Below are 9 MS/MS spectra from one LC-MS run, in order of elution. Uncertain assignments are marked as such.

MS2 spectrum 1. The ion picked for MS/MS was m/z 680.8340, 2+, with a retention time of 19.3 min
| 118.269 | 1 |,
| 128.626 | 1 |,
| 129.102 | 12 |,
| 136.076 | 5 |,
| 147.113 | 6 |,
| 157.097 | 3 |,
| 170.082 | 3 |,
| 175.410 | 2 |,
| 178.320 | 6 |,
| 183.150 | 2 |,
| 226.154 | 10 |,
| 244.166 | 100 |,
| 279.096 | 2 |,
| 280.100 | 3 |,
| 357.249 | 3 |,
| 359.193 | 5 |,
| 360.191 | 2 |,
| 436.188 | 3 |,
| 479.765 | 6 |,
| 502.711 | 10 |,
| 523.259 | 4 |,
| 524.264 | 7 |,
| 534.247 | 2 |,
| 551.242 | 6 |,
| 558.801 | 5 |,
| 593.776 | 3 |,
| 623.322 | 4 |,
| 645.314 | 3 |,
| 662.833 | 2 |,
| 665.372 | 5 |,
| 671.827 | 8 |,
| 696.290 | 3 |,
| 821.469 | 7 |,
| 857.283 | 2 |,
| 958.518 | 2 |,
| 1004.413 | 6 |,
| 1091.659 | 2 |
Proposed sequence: no confident match
Precursor neutral mass: 1359.653 Da

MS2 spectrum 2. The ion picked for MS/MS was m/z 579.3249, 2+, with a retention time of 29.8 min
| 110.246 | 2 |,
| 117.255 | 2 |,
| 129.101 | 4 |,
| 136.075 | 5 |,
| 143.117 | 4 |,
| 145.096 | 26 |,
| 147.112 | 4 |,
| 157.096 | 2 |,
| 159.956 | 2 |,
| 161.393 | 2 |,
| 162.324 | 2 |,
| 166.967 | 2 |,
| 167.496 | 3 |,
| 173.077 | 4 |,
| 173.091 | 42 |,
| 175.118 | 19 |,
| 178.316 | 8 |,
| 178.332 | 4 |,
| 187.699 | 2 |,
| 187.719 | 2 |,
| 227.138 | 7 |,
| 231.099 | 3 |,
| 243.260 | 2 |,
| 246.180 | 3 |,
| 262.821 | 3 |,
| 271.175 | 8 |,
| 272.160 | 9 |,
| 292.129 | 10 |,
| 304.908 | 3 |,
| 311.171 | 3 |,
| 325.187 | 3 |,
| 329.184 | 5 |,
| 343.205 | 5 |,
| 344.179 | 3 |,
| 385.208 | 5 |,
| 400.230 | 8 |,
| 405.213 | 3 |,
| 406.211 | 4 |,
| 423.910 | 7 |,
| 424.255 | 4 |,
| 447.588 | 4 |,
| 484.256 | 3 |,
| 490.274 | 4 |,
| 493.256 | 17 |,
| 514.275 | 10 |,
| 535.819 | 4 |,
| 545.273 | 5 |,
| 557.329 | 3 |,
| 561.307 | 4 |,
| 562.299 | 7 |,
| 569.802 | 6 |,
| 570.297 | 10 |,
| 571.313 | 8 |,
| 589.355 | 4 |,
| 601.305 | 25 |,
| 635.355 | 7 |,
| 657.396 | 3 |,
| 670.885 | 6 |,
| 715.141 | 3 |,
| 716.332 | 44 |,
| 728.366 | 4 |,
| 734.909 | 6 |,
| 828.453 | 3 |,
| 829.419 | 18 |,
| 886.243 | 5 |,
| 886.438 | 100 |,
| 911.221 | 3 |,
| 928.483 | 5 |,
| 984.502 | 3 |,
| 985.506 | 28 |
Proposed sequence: no peptide assigned
Precursor neutral mass: 1156.635 Da

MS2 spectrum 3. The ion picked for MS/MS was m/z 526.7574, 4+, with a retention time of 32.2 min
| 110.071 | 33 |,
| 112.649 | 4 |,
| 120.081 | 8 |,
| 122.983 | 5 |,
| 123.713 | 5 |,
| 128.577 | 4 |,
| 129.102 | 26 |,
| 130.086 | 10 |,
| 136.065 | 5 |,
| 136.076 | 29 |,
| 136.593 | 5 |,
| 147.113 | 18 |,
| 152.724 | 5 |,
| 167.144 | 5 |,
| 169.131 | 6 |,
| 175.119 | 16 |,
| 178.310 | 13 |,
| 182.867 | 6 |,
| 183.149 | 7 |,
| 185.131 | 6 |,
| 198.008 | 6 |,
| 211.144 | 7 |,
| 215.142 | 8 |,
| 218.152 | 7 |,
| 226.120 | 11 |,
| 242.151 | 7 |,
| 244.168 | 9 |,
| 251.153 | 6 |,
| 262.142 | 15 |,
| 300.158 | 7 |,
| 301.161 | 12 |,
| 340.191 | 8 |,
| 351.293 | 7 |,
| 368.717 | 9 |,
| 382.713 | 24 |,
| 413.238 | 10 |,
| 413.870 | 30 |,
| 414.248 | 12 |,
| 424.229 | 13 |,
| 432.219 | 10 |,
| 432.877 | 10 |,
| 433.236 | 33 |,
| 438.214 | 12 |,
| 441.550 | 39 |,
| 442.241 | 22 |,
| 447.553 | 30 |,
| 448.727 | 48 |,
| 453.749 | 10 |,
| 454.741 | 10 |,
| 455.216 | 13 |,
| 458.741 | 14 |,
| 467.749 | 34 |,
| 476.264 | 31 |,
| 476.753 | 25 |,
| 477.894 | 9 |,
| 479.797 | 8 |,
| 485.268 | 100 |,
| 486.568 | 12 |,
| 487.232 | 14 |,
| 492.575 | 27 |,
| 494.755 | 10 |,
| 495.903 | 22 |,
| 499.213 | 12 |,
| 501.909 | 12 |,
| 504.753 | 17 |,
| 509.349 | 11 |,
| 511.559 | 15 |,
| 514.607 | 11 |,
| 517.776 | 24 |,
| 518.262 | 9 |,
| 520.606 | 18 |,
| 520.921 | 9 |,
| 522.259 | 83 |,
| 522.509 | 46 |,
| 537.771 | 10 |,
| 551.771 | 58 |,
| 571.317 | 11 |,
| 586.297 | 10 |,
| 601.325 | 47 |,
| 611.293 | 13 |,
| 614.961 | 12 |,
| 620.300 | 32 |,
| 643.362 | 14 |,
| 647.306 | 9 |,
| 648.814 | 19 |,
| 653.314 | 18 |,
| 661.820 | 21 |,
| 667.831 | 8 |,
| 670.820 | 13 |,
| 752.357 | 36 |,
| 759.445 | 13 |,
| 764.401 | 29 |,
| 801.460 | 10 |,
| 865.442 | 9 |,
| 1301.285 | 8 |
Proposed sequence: RREFPTEGEHTYPIEDK (0.90)
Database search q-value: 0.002; Protein match: 3-methyl-2-oxobutanoate hydroxymethyltransferase (FGENESH: predicted gene_1.69, A0A0K3C5U5); Location: 393-409; Organism: Rhodotorula toruloides; Precursor neutral mass: 2103.000 Da; Order not shown by the fragments: R1-E7, G8-E9, P13-E15
Fragment assignments: H immonium 110.071, F immonium 120.081, y1-H2O 129.102, y1-NH3 130.086, Y immonium 136.076, y1 147.113, y2 262.142, y5^2+ 301.161, internal PIE 340.191, b10^3+ 413.870, b11^3+ 447.553, internal PIED 455.216, b7^2+ 458.741, y4-NH3 487.232, b12^3+ 501.909, parent-H2O^4+ 522.259, parent-NH3^4+ 522.509, b9^2+ 551.771, b4-H2O 571.317, y5 601.325, b10-H2O^2+ 611.293, b15^3+ 614.961, b10^2+ 620.300, b16^3+ 653.314, b11-H2O^2+ 661.820, b11^2+ 670.820, b12^2+ 752.357, y6 764.401, y7 865.442

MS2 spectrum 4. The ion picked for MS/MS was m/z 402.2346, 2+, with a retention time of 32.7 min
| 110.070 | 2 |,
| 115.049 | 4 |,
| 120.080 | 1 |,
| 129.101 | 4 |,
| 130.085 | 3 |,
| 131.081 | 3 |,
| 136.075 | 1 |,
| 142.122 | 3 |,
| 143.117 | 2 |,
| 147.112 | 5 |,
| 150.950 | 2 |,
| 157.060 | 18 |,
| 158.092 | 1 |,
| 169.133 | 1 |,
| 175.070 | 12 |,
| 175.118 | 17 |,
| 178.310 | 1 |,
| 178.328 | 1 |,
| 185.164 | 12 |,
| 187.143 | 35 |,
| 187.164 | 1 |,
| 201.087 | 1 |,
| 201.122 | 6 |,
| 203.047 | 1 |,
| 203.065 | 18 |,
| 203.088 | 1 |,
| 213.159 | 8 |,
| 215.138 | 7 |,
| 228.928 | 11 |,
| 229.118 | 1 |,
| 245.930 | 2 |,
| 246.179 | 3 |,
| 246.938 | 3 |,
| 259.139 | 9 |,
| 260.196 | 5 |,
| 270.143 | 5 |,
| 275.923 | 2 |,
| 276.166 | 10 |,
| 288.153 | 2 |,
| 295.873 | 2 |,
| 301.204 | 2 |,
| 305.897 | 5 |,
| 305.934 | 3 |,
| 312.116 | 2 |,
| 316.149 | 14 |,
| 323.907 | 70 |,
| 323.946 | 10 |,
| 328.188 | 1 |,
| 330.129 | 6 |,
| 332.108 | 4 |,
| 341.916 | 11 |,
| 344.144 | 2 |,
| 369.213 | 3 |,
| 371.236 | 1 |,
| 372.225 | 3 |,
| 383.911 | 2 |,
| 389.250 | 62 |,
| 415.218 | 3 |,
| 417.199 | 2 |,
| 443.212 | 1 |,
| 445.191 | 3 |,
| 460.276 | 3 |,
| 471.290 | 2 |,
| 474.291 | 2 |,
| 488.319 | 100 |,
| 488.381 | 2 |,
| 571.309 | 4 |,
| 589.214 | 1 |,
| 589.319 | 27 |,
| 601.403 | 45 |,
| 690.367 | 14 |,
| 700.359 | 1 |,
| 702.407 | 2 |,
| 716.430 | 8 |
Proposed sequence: SDIVITR (0.95)
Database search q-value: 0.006; Precursor neutral mass: 802.455 Da; Order not shown by the fragments: none
Fragment assignments: y1-NH3 158.092, a2 175.070, y1 175.118, internal IV-CO 185.164, internal IT-CO 187.143, internal DI-CO 201.122, b2 203.065, internal IV 213.159, internal IT 215.138, internal DI 229.118, y2-NH3 259.139, y2 276.166, a3 288.153, y5^2+ 301.204, b3 316.149, internal DIV 328.188, y3-H2O 371.236, y3-NH3 372.225, y3 389.250, b4 415.218, y4-NH3 471.290, y4 488.319, y5 601.403, y6 716.430

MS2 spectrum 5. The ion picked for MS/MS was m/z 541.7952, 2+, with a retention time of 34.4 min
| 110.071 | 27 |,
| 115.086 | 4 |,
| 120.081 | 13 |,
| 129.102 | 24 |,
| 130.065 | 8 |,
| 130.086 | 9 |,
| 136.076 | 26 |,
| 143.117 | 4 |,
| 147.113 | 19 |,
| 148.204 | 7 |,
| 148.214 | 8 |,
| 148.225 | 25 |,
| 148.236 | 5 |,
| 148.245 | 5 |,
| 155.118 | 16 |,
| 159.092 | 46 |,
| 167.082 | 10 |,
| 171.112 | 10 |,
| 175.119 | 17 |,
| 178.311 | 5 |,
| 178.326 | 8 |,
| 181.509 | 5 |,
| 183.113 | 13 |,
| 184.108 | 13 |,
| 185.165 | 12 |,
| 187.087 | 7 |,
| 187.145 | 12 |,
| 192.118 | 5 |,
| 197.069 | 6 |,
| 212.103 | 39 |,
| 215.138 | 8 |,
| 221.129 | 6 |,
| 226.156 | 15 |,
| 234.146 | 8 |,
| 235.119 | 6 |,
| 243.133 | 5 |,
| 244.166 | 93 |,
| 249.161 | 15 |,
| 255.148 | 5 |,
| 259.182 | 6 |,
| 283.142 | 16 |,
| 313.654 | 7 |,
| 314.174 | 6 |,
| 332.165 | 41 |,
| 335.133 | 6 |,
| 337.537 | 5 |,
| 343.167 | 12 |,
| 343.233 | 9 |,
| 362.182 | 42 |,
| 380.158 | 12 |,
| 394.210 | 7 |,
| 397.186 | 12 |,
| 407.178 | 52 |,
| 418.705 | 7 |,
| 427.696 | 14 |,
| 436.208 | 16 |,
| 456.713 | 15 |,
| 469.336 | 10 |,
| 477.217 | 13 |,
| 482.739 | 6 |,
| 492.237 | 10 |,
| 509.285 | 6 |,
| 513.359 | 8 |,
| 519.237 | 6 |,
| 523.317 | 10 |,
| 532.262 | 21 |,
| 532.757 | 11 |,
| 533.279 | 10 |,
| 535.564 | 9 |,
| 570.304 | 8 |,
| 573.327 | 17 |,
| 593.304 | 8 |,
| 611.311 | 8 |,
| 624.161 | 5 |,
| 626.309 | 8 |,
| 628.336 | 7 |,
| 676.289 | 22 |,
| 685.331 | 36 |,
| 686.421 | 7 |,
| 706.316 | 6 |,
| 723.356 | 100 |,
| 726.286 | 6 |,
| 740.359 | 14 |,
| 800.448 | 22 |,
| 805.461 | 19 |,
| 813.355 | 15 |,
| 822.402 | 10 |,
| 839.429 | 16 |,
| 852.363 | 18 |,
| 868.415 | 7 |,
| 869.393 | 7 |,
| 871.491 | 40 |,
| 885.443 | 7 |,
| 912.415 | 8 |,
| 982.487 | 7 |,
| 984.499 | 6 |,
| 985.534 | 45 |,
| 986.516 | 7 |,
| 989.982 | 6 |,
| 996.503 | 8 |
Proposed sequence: unknown
Precursor neutral mass: 1081.576 Da

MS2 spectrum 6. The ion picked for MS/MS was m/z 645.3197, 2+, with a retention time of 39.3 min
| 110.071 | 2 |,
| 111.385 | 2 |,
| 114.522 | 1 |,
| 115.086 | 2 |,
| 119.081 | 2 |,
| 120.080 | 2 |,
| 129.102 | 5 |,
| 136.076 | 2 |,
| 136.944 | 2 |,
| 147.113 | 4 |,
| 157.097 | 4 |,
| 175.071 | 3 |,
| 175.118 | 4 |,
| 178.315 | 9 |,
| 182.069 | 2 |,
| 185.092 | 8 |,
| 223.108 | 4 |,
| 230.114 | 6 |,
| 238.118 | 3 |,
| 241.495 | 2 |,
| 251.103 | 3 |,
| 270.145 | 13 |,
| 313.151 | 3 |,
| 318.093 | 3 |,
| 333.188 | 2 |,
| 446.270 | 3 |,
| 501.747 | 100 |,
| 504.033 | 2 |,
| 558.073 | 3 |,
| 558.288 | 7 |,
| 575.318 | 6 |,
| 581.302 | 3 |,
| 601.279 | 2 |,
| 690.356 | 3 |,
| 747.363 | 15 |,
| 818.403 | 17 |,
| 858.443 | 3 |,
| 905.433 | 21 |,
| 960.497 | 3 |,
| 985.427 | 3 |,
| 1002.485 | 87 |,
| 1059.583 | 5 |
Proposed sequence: unidentified
Precursor neutral mass: 1288.625 Da

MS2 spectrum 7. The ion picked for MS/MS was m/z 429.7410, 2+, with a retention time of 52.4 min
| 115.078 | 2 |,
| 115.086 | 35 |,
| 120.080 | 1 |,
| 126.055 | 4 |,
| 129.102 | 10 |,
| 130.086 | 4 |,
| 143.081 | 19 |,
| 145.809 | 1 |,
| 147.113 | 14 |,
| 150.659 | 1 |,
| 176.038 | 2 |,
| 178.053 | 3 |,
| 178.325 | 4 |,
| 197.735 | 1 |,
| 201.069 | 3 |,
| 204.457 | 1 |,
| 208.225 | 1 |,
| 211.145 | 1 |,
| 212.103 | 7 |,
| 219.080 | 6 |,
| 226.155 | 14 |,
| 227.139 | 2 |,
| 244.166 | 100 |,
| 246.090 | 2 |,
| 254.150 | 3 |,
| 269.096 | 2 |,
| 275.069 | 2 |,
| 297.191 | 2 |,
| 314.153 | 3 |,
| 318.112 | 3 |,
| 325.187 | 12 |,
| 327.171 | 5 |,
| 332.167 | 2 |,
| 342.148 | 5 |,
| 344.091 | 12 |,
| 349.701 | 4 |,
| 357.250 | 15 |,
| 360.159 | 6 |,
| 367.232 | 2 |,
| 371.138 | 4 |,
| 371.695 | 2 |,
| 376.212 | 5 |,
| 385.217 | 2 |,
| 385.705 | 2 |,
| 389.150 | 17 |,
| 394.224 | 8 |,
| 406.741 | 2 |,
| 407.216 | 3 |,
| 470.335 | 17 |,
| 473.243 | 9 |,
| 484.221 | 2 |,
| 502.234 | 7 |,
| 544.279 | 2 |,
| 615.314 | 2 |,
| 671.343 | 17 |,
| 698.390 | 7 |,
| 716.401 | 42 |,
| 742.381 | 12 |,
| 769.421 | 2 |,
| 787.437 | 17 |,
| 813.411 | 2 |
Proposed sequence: unknown
Precursor neutral mass: 857.467 Da

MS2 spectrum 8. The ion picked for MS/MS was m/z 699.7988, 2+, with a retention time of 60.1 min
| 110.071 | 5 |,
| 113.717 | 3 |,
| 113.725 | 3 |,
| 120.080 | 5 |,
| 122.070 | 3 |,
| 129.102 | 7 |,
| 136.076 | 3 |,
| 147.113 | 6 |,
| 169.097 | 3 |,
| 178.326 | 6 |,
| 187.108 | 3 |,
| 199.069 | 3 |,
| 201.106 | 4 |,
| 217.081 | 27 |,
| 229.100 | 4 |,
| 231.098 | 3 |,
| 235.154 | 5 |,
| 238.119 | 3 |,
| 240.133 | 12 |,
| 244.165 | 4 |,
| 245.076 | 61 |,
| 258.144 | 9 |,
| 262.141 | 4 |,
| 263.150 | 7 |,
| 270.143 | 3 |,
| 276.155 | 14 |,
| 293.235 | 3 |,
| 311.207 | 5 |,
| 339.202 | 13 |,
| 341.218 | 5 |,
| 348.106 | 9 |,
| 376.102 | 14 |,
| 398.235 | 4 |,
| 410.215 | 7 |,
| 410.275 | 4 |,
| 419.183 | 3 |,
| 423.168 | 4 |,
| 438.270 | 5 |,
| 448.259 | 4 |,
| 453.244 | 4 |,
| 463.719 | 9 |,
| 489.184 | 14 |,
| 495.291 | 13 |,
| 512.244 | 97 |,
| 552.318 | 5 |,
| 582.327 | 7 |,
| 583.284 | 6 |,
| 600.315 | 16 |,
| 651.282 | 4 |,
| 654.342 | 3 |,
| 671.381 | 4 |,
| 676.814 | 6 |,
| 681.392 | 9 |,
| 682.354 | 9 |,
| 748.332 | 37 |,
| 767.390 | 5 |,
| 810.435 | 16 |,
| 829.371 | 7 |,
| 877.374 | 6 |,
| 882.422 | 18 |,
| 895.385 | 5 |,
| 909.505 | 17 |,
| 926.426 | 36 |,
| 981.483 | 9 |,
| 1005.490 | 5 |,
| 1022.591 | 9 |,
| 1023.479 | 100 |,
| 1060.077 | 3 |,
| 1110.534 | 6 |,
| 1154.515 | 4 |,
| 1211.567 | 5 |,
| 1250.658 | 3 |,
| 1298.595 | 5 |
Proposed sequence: DEMPPC(nem)PIDEK (0.95)
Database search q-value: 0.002; Precursor neutral mass: 1397.583 Da; Order not shown by the fragments: D1-E2, C6-D9
Fragment assignments: y1-H2O 129.102, y1 147.113, internal MP-CO 201.106, a2 217.081, internal MP 229.100, b2 245.076, y2-H2O 258.144, y2 276.155, internal PPC(nem) 423.168, y7^2+ 463.719, y8^2+ 512.244, internal PC(nem)PID 651.282, internal PPC(nem)PID 748.332, y6 829.371, y7 926.426, y8 1023.479, y9 1154.515

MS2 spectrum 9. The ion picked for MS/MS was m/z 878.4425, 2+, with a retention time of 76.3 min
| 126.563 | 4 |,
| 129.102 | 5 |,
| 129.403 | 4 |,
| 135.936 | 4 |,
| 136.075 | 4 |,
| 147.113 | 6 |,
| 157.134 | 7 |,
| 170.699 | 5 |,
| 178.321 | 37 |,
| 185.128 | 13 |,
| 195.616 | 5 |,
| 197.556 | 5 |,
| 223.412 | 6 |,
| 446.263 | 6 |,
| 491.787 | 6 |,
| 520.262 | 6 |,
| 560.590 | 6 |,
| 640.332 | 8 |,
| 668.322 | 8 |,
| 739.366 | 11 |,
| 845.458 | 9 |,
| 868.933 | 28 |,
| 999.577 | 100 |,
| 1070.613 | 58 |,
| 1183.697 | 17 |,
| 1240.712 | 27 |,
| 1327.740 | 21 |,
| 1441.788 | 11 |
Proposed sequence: not identified
Precursor neutral mass: 1754.870 Da

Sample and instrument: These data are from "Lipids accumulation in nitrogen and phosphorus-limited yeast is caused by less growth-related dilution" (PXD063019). Organisms in this study: Yarrowia lipolytica and Rhodotorula toruloides. Protein digestion was performed with trypsin. Frag. method: HCD.